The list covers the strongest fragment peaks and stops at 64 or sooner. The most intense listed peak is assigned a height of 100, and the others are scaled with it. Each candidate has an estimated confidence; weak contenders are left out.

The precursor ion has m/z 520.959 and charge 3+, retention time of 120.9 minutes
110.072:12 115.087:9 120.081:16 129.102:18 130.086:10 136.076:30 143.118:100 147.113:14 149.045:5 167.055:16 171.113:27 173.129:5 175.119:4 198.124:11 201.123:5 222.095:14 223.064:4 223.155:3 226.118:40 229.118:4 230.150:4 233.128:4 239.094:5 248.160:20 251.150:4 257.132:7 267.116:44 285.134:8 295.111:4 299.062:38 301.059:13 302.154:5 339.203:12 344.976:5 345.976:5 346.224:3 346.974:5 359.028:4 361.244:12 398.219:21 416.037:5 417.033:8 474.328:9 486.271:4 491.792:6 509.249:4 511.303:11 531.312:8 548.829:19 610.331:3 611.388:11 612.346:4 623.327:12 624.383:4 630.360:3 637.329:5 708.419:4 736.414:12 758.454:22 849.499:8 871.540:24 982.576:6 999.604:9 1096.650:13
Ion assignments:
| m/z | ion |
|---|---|
| 147.113 | y1+ +K |
| 248.160 | y2+ +T |
| 361.244 | y3+ +L |
| 474.328 | y4+ +I |
| 611.388 | y5+ +H |
| 758.454 | y6+ +F |
| 871.540 | y7+ +I |
| 999.604 | y8+ +Q |
| 1096.650 | y9+ +P |
| 548.829 | y9++ |
| 630.360 | y10++ +Y |
| 171.113 | b2+ +GL |
| 302.154 | b3+ +M |
| 129.102 | y1-H2O+ |
| 130.086 | y1-NH3+ |
| 230.150 | y2-H2O+ |
| 982.576 | y8-NH3+ |
| 491.792 | y8-NH3++ |
| 143.118 | a2+ |
| 198.124 | int(PQ-CO) |
| 223.155 | int(HI-CO) |
| 226.118 | int(PQ) |
| 251.150 | int(HI) |
| 267.116 | int(MY-CO) |
| 285.134 | int(FH) |
| 295.111 | int(MY) |
| 339.203 | int(PQI) |
| 398.219 | int(IFH) |
| 486.271 | int(PQIF) |
| 511.303 | int(IFHI) |
| 623.327 | int(PQIFH) |
| 736.414 | int(PQIFHI) |
| 110.072 | imm(H) |
| 120.081 | imm(F) |
| 136.076 | imm(Y) |
Peptide call: GLMYPQIFHILTK
Conf.: very high
Modifications: none
Calculated mass: 1559.8534 Da
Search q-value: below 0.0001
Source protein: Constitutive coactivator of PPAR-gamma-like protein 2 (fam120c, A0A8P4GN28)
Order taken from the database: G1-L2

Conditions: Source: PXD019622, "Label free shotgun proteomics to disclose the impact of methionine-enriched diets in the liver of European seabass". Sample source (organism): Dicentrarchus labrax. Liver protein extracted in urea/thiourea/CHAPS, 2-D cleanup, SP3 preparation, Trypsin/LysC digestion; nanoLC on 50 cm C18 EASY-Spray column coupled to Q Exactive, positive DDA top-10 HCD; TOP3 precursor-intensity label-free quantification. Sample details: material: liver; time: 85 days of feeding. Protease: trypsin. Instrument: Q Exactive.